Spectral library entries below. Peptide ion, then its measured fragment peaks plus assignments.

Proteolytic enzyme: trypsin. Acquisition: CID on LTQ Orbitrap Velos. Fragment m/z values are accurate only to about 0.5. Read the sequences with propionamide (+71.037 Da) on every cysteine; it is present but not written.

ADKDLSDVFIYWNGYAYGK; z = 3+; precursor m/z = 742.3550
> 367.18(17) (y3)
> 438.34(12) (y4)
> 471.12(6)
> 482.67(7)
> 496.21(9) (b9++)
> 530.41(6)
> 538.73(9)
> 543.50(7)
> 552.92(39) (b10++)
> 561.47(43) (y9++)
> 601.42(9) (y5)
> 611.92(8)
> 618.08(16) (y10++)
> 620.45(16)
> 625.55(6) (b11-H2O++)
> 634.47(27) (b11++)
> 658.30(43) (y6)
> 659.43(16) (y6 13C)
> 671.06(7)
> 678.15(16)
> 691.29(16) (y11++)
> 710.65(7)
> 713.59(18)
> 714.51(8)
> 724.56(16)
> 725.55(9)
> 727.60(43) (b12++)
> 730.56(10)
> 731.20(11)
> 770.63(7)
> 772.41(52) (y7)
> 773.41(27) (y7 13C)
> 774.52(7)
> 775.65(8)
> 784.63(24) (b13++)
> 812.84(9) (b14++)
> 838.09(6)
> 842.84(18)
> 843.59(12)
> 844.49(31) (b8)
> 845.49(16) (b8 13C)
> 880.64(10)
> 894.67(16) (b15++)
> 920.74(8)
> 921.73(12)
> 930.20(49) (b16++)
> 930.97(7)
> 941.50(10)
> 955.48(6)
> 958.48(78) (y8)
> 959.51(25) (y8 13C)
> 991.49(43) (b9)
> 992.53(26) (b9 13C)
> 997.78(14)
> 1002.80(21)
> 1003.65(10)
> 1011.74(100) (b17++)
> 1012.52(32)
> 1104.58(51) (b10)
> 1105.66(25) (b10 13C)
> 1121.52(58) (y9)
> 1122.59(26) (y9 13C)
> 1267.65(14) (b11)
> 1268.74(9) (b11 13C)
Conf.: 99%